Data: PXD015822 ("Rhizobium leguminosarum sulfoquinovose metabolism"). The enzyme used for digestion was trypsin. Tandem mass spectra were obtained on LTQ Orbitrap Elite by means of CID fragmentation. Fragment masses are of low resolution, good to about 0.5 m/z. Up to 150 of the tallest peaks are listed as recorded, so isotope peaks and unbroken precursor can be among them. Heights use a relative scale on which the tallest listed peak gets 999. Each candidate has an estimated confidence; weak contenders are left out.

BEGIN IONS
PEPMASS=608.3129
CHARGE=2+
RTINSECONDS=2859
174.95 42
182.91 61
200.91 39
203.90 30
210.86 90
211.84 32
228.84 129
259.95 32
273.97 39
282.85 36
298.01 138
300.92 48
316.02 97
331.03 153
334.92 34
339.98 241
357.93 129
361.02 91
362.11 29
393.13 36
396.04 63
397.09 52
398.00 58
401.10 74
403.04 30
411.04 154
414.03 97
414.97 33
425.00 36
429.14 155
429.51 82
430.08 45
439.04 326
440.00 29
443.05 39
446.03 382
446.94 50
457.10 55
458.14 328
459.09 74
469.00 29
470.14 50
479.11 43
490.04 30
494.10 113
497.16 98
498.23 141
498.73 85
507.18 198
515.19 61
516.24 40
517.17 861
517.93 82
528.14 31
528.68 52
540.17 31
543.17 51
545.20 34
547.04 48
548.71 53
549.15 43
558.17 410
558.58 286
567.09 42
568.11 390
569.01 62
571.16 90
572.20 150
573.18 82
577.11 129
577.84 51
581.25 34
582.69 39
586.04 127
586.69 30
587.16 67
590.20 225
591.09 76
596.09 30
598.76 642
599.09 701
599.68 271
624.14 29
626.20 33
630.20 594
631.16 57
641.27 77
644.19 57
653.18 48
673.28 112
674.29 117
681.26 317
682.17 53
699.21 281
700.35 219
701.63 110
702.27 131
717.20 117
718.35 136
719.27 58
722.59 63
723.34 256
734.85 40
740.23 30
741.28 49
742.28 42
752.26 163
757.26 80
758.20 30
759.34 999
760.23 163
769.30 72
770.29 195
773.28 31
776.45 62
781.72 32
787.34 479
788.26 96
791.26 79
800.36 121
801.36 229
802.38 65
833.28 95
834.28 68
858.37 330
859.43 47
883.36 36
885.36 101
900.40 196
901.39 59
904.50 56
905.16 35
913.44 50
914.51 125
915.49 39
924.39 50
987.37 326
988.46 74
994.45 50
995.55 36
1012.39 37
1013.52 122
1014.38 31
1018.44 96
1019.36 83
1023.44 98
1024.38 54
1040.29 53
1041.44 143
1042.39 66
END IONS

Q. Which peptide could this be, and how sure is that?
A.
#1 EVEVEIADGVR: secure, 99%

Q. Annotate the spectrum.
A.
mz,ion
174.95,y1
331.03,y3
339.98,b3-H2O
357.93,b3
429.14,a4 or y4-NH3
439.04,b4-H2O
440.00,b4-H2O M+1
446.03,y4
446.94,y4 M+1
457.10,b4
517.17,y5
568.11,b5-H2O
569.01,b5-H2O M+1
599.09,p-H2O 2+
630.20,y6
631.16,y6 M+1
681.26,b6-H2O
682.17,b6-H2O M+1
699.21,b6
741.28,y7-H2O
752.26,b7-H2O
759.34,y7
760.23,y7 M+1
770.29,b7
858.37,y8
859.43,y8 M+1
885.36,b8
924.39,b9-H2O
987.37,y9
988.46,y9 M+1
1023.44,b10-H2O
1024.38,b10-H2O M+1
1041.44,b10
1042.39,b10 M+1

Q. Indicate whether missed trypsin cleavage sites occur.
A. No site was missed.

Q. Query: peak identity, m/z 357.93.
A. The ion at m/z 357.93 is b3, corresponding to the first 3 residues (EVE), charge 1+.

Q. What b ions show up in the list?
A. b3, b4, b6, b7, b8 and b10.

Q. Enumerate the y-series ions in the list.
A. y1, y3, y4, y5, y6, y7, y8 and y9.